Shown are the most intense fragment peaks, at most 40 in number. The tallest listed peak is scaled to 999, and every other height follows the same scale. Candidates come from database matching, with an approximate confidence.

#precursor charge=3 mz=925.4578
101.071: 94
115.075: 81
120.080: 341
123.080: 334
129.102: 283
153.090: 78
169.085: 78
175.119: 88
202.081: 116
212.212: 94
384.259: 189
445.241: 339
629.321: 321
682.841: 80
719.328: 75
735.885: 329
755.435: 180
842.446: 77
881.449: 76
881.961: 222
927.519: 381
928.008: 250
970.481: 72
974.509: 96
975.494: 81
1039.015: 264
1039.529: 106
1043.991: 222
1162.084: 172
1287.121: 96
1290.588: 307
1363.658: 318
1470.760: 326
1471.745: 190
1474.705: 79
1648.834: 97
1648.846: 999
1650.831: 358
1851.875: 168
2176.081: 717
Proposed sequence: no confident match
Precursor neutral mass: 2773.352 Da

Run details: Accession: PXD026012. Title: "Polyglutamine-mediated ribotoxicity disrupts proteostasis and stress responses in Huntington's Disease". Species in the dataset: Homo sapiens and Mus musculus. The sample: method: HCD, Orbitrap MS/MS peak list (MaxQuant). Peptides were produced with trypsin as the protease. Fragments with a clear isotope pattern were recalculated as singly charged ions.